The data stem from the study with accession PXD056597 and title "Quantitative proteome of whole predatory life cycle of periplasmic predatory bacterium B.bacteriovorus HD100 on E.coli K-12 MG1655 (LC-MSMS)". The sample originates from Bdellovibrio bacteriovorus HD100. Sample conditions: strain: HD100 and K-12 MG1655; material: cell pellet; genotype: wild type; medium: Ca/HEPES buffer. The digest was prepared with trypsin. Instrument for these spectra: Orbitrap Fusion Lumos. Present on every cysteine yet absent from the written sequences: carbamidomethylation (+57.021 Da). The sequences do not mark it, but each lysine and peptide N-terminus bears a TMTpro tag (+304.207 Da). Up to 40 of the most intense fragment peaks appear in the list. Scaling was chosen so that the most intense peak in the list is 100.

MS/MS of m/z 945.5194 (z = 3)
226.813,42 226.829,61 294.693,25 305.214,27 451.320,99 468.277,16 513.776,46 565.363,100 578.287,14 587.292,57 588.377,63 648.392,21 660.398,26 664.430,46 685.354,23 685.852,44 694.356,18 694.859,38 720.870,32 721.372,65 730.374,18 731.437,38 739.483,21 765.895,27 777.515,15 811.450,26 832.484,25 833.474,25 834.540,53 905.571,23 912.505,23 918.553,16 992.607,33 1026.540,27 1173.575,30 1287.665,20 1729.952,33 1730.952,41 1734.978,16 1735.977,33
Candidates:
#1 ELTYTGGM[Oxidation]ITAAEALSAGLVNK	0.99
PTMs: oxidation on M8
Elemental formula: C112[13C]14H210N26[15N]4O40S
Monoisotopic mass: 2833.5392 Da
Matched intensity: 37%
Bonds covered: 12 of 21
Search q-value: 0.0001
Protein match: Uncharacterized protein (Bd1852, Q6MLZ9)
Taxon: Bdellovibrio bacteriovorus
Neutral mass: 2833.536 Da
Residues the ladder does not order: E1-T3, I9-L15
Labelled peaks:
305.214 → whole tag
451.320 → y1
565.363 → y2
648.392 → b3
664.430 → y3
777.515 → y4
811.450 → b4
834.540 → y5
905.571 → y6
912.505 → b5
992.607 → y7
1026.540 → b7
1173.575 → b8